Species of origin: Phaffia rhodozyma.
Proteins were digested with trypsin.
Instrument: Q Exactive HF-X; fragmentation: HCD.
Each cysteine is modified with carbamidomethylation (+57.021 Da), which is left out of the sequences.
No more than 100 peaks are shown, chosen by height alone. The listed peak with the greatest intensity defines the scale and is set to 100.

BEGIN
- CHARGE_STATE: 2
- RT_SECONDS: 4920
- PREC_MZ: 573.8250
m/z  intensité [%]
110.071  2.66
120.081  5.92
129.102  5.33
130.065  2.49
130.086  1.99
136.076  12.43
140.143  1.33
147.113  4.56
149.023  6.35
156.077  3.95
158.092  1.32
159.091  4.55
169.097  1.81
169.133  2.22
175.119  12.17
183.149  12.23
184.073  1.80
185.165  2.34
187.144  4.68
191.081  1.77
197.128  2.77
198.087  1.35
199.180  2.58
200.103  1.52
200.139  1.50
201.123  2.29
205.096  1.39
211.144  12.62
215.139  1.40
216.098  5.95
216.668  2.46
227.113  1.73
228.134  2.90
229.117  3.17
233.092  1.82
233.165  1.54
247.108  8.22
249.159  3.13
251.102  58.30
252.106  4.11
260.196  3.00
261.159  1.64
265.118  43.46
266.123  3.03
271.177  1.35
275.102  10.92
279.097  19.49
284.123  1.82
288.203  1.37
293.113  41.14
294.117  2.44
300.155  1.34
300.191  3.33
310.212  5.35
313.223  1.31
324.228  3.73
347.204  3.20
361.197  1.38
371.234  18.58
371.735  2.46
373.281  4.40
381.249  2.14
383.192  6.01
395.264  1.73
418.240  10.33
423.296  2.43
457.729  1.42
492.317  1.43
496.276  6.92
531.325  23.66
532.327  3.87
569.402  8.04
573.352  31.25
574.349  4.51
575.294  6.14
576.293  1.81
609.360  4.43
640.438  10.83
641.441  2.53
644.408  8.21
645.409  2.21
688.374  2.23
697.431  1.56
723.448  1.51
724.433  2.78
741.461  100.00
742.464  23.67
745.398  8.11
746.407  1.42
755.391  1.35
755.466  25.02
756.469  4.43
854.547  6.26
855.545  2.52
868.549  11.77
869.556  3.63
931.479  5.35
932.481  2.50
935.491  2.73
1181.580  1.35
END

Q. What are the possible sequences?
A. {"DYIDAPVLIK": 0.95}

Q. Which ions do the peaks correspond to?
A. 129.102 -> y1-H2O | 130.086 -> y1-NH3 | 136.076 -> immonium Y | 147.113 -> y1 | 251.102 -> a2 | 252.106 -> a2 13C | 260.196 -> y2 | 279.097 -> b2 | 284.123 -> internal-DAP | 300.155 -> internal-IDA | 310.212 -> internal-PVL | 373.281 -> y3 | 381.249 -> internal-APVL | 383.192 -> internal-DAPV | 423.296 -> internal-PVLI | 569.402 -> y5 | 640.438 -> y6 | 641.441 -> y6 13C | 755.466 -> y7 | 756.469 -> y7 13C | 868.549 -> y8 | 869.556 -> y8 13C
Probable co-eluting peptide: EYIPLLATAR, charge 2, m/z 573.83; its peaks: 175.119 -> y1 | 293.113 -> b2 | 347.204 -> y3 | 418.240 -> y4 | 531.325 -> y5 | 644.408 -> y6 | 741.461 -> y7 | 854.547 -> y8